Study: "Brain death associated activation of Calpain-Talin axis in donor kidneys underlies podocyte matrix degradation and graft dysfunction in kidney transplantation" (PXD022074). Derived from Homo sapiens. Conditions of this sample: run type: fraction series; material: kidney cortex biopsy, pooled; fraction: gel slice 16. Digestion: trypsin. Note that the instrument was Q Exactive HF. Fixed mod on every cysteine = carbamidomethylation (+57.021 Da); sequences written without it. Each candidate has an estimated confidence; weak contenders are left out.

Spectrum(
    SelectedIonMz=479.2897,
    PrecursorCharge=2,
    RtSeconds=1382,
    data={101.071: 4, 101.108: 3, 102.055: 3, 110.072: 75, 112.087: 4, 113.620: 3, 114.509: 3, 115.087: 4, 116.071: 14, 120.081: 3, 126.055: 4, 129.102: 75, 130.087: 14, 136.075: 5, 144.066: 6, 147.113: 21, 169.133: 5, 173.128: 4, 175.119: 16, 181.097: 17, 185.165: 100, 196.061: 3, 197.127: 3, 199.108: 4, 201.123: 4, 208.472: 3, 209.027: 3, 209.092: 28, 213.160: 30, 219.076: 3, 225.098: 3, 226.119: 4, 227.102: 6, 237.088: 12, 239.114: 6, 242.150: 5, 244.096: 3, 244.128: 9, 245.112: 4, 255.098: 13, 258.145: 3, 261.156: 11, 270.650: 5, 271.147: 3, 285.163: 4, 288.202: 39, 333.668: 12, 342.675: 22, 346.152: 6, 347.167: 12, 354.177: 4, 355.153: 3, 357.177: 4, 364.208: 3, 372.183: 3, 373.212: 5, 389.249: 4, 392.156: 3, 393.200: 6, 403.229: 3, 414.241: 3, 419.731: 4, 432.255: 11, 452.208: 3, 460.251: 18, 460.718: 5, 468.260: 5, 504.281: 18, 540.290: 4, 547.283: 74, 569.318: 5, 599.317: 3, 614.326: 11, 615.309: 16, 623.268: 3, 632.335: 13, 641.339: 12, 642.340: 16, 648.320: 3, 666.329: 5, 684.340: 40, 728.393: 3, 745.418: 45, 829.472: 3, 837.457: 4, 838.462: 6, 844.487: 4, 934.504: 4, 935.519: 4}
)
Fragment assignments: 147.113 is y1+ | 261.156 is y2+ | 389.249 is y3+ | 504.281 is y4+ | 632.335 is y5+ | 745.418 is y6+ | 373.212 is y6++ | 844.487 is y7+ | 213.160 is b2+ | 129.102 is y1-H2O+ | 130.087 is y1-NH3+ | 244.128 is y2-NH3+ | 614.326 is y5-H2O+ | 615.309 is y5-NH3+ | 728.393 is y6-NH3+ | 364.208 is y6-H2O++ | 185.165 is a2+ | 357.177 is internal IQD | 101.071 is Q immonium | 101.108 is K immonium
Top candidate: LVIQDKNK [99%]
Modified residues: none | Precursor mass error: -0.7 ppm | Matched intensity: 38% | Bond coverage: 7 of 7 | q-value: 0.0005 | Protein: Large ribosomal subunit protein uL18 (RPL5, P46777) | Measured neutral mass: 956.565 Da | Order not shown by the fragments: none